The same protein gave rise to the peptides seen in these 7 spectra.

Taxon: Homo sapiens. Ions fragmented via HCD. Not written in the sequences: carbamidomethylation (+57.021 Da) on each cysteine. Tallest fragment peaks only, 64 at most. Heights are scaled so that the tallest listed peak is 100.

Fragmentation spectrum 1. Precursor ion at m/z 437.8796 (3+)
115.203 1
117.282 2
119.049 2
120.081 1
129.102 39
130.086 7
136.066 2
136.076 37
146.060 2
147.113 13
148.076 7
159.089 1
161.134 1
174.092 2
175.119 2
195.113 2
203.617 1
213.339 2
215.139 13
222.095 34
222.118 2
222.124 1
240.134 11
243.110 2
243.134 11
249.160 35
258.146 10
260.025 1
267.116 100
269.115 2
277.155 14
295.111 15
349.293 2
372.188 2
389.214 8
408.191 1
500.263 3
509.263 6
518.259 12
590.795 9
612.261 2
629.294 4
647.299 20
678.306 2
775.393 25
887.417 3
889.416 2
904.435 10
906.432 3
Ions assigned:
- y1, 147.113
- y3, 389.214
- y3++, 195.113
- y4, 518.259
- y5, 647.299
- y6, 775.393
- y7, 904.435
- y8++, 509.263
- y9++, 590.795
- b2, 295.111
- b3, 408.191
- y1-H2O, 129.102
- y1-NH3, 130.086
- y2-NH3, 258.146
- y3-NH3, 372.188
- y5-H2O, 629.294
- y7-NH3, 887.417
- y8-H2O++, 500.263
- a2, 267.116
- int LE-CO, 215.139
- int NQ, 243.110
- int LE, 243.134
- int YL-CO, 249.160
- int YL, 277.155
- Y immonium, 136.076
Sequence: MYLEKEENQK
Probability correct: 99%
Close rivals: -

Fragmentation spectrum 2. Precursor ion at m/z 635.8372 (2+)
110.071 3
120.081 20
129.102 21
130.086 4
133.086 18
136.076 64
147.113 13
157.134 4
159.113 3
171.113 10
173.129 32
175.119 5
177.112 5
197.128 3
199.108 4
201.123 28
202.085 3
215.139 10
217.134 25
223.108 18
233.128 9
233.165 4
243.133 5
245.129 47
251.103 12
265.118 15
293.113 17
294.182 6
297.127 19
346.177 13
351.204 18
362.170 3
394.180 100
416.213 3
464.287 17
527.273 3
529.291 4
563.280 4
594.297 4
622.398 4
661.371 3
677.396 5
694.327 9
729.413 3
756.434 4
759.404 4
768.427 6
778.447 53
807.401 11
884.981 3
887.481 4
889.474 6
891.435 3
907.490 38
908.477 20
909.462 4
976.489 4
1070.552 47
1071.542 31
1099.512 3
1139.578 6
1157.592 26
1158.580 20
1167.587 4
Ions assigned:
- y1, 147.113
- y2, 294.182
- y3, 351.204
- y4, 464.287
- y6, 677.396
- y7, 778.447
- y8, 907.490
- y9, 1070.552
- y10, 1157.592
- b2, 201.123
- y1-H2O, 129.102
- y1-NH3, 130.086
- y8-H2O, 889.474
- y9-NH3++, 527.273
- y10-H2O, 1139.578
- b3-H2O, 346.177
- a2, 173.129
- int LG, 171.113
- int SY-CO, 223.108
- int SY, 251.103
- int YE-CO, 265.118
- int YE, 293.113
- F immonium, 120.081
- Y immonium, 136.076
Sequence: ISYETNVLGFK
Probability correct: 99%
Close rivals: -

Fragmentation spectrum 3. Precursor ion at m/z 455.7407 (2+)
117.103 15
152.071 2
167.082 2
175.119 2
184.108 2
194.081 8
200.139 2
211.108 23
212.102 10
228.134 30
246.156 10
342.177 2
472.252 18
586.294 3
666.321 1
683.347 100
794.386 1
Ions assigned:
- y1, 175.119
- y2, 246.156
- y4, 472.252
- y5, 586.294
- y6, 683.347
- y6++, 342.177
- b2, 228.134
- y6-NH3, 666.321
- y7-NH3, 794.386
- b2-NH3, 211.108
- a2, 200.139
- int PN-CO, 184.108
- int PN, 212.102
Sequence: VQPNPEAR
Probability correct: 99%
Close rivals: -

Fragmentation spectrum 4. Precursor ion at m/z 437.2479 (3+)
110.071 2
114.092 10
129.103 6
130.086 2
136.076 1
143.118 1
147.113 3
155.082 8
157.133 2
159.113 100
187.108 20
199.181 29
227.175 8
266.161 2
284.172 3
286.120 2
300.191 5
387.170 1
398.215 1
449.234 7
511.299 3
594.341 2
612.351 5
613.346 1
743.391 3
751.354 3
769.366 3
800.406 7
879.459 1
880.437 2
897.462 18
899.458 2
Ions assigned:
- y1, 147.113
- y2, 284.172
- y3, 398.215
- y4, 511.299
- y5, 612.351
- y6, 743.391
- y7, 800.406
- y8, 897.462
- y8++, 449.234
- b2, 187.108
- b3, 300.191
- y1-H2O, 129.103
- y1-NH3, 130.086
- y2-H2O, 266.161
- y5-H2O, 594.341
- y8-H2O, 879.459
- y8-NH3, 880.437
- a2, 159.113
- int PG, 155.082
- int II-CO, 199.181
- int II, 227.175
- int PGM, 286.120
- int PGMT, 387.170
- H immonium, 110.071
Sequence: SVIIPGMTLNHK
Probability correct: 99%
Close rivals: -

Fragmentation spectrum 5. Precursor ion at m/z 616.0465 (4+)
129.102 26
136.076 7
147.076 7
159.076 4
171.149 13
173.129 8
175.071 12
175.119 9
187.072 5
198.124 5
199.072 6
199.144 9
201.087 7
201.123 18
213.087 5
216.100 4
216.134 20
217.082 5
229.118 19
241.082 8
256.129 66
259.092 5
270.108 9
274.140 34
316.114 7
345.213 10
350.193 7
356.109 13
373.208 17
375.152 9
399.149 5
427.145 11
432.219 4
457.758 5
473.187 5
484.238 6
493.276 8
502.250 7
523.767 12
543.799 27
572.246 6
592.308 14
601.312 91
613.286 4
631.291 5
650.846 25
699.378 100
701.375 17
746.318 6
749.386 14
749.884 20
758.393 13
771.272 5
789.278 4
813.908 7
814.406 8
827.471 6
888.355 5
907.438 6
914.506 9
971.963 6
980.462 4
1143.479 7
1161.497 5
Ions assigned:
- y1, 175.119
- y3, 432.219
- y6, 699.378
- y6++, 350.193
- y7, 827.471
- y8, 914.506
- y8++, 457.758
- y9++, 493.276
- y10++, 543.799
- y11++, 601.312
- y12++, 650.846
- y13++, 701.375
- y14++, 758.393
- y18++, 980.462
- b2, 175.071
- b3, 274.140
- b4, 373.208
- b5, 502.250
- b6, 631.291
- b7, 746.318
- b11, 1161.497
- y11-H2O++, 592.308
- y14-H2O++, 749.386
- y14-NH3++, 749.884
- y15-H2O++, 813.908
- y15-NH3++, 814.406
- y17-NH3++, 907.438
- b3-H2O, 256.129
- b5-H2O, 484.238
- b6-H2O, 613.286
- b11-H2O, 1143.479
- a2, 147.076
- a4, 345.213
- int AS, 159.076
- int VV-CO, 171.149
- int TV-CO, 173.129
- int DA, 187.072
- int SK-H2O, 198.124
- int DT-H2O, 199.072
- int VV, 199.144
- int AE, 201.087
- int TV, 201.123
- int SK, 216.134
- int DT, 217.082
- int VE, 229.118
- int EE-H2O, 241.082
- int EE, 259.092
- int EDA, 316.114
- int DTAS, 375.152
- int VEED, 473.187
Sequence: SSVVEEDAENTVDTASKPGLQER
Probability correct: 99%
Close rivals: -

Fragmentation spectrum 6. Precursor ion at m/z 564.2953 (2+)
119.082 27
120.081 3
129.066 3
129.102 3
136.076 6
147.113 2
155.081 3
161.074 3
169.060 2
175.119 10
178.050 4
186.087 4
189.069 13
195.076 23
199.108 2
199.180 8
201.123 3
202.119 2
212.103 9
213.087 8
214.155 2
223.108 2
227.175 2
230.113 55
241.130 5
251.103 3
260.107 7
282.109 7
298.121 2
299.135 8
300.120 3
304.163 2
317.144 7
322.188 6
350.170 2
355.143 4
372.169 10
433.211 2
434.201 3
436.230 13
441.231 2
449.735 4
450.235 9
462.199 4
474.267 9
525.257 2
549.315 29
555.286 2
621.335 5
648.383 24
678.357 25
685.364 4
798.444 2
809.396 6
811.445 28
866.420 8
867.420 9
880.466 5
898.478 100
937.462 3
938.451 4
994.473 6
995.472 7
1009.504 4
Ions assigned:
- y1, 175.119
- y2, 322.188
- y3, 436.230
- y4, 549.315
- y5, 648.383
- y6, 811.445
- y7, 898.478
- b2, 230.113
- b3, 317.144
- y7-H2O, 880.466
- y7-NH3++, 441.231
- y8-NH3, 1009.504
- b2-H2O, 212.103
- b2-NH3, 213.087
- b3-H2O, 299.135
- b3-NH3, 300.120
- b4-H2O, 462.199
- a2, 202.119
- p-H2O++, 555.286
- int SY-CO, 223.108
- int SY, 251.103
- int SYV, 350.170
- int VLNF, 474.267
- F immonium, 120.081
- Y immonium, 136.076
Sequence: TQSYVLNFR
Probability correct: 99%
Close rivals: -

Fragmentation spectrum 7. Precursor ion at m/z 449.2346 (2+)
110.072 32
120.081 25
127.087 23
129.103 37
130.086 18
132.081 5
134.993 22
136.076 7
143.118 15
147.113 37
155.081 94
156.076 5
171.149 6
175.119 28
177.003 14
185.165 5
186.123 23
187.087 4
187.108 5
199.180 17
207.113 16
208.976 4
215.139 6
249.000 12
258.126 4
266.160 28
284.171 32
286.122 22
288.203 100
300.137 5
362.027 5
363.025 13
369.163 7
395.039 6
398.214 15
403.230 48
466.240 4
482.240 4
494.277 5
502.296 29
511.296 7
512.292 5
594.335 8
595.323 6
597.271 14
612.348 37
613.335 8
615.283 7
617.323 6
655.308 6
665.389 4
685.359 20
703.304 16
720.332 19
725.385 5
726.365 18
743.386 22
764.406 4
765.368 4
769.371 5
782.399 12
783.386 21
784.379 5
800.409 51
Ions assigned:
- y1, 147.113
- y2, 284.171
- y3, 398.214
- y4, 511.296
- y5, 612.348
- y6, 743.386
- y7, 800.409
- b2, 155.081
- b3, 286.122
- y1-H2O, 129.103
- y1-NH3, 130.086
- y2-H2O, 266.160
- y4-NH3, 494.277
- y5-H2O, 594.335
- y5-NH3, 595.323
- y6-NH3, 726.365
- y7-H2O, 782.399
- y7-NH3, 783.386
- b4-H2O, 369.163
- b5-H2O, 482.240
- b6-NH3, 597.271
- a2, 127.087
- a3, 258.126
- int TL, 215.139
- int TLNH, 466.240
- H immonium, 110.072
Sequence: PGMTLNHK
Probability correct: 99%
Close rivals: -

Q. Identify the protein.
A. Tubby-related protein 3 (TULP3, O75386).

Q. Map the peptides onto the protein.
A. VQPNPEAR (49-56), SSVVEEDAENTVDTASKPGLQER (105-127), MYLEKEENQK (223-232), ISYETNVLGFK (306-316), SVIIPGMTLNHK (322-333), PGMTLNHK (326-333), TQSYVLNFR (372-380).

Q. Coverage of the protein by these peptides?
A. The coverage comes to 73 of 442 residues, or 17%.